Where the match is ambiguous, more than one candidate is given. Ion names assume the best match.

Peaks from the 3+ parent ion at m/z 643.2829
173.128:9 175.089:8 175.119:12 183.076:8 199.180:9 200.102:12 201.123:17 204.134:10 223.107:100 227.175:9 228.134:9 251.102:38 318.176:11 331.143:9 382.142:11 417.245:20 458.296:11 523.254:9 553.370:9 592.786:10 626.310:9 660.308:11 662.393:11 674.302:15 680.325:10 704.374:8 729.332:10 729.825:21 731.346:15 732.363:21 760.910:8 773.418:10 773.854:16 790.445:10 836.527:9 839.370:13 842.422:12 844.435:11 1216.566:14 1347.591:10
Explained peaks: 204.134 y2 +GK | 523.254 y5 +TSM | 660.308 y6 +H | 731.346 y7 +A | 844.435 y8 +L | 1216.566 y11 +DQE | 1347.591 y12 +M | 674.302 y12^2 | 773.854 y14^2 +AQ | 839.370 y15^2 +M | 251.102 b2 +SY | 382.142 b3 +M | 729.332 y13-H2O^2 | 729.825 y13-NH3^2 | 223.107 a2 | 200.102 int AQ | 331.143 int MAQ
Candidates:
1. SYMAQMDQELAHTSMGK (99%)
PTMs: none | Mass error: -0.3 ppm | Matched intensity: 57% | Bond coverage: 9 of 16 | Species: Cricetulus griseus | Measured neutral mass: 1926.827 Da | Stretches of unproven order: S1-Y2, A4-Q5, D7-E9, T13-M15, G16-K17

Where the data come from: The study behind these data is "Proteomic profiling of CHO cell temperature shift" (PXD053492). Organism of origin: Cricetulus griseus. Sample conditions: strain: CHO-K1 (monoclonal antibody producing); material: cells; medium: SFM-II; treatment: 37 °C (no shift). The digest was prepared with trypsin. Measured on Orbitrap Eclipse (HCD).